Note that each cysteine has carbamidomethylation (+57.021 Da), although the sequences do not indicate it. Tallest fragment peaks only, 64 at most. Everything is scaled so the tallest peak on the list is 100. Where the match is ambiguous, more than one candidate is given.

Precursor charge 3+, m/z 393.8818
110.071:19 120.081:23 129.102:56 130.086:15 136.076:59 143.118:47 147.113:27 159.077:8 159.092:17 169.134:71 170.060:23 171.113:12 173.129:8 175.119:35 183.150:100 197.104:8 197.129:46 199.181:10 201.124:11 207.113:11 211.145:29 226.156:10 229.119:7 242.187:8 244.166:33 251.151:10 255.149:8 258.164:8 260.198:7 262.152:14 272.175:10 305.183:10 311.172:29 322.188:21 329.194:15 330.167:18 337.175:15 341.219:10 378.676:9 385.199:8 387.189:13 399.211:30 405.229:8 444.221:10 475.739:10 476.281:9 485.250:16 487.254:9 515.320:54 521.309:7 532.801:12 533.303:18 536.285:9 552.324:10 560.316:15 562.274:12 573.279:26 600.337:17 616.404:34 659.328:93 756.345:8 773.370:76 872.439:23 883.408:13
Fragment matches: 110.071 = imm(H) | 136.076 = imm(Y) | 175.119 = y1+ | 183.150 = a2+ | 211.145 = b2+ | 262.152 = y2+ | 311.172 = internal PVN | 330.167 = y5++ | 378.676 = y6-NH3++ | 387.189 = y6++ | 399.211 = y3+ | 485.250 = y8++ | 521.309 = b5+ | 562.274 = y4+ | 659.328 = y5+ | 756.345 = y6-NH3+ | 773.370 = y6+ | 872.439 = y7+
ID: PLPVNPYHSR
P(correct): 0.99
Mods: none
Calculated mass: 1178.6196 Da
Matched intensity: 42%
Protein: NADH dehydrogenase [ubiquinone] 1 alpha subcomplex subunit 8 (Ndufa8, G3IBT8)
Position in protein: 136-145
Organism: Cricetulus griseus

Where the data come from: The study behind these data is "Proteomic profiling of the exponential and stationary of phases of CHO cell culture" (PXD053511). In terms of species, the sample is from Cricetulus griseus. Cells treated briefly with cycloheximide, pelleted, RIPA lysis with sonication, semi-automated SP3 tryptic digestion; nano-LC C18 (50 cm PepMap) 140 min gradient, Orbitrap Eclipse positive-mode DDA with HCD, Orbitrap MS2. Proteolysis was carried out with trypsin. The mass spectrometer used was Orbitrap Eclipse, with HCD as the fragmentation method.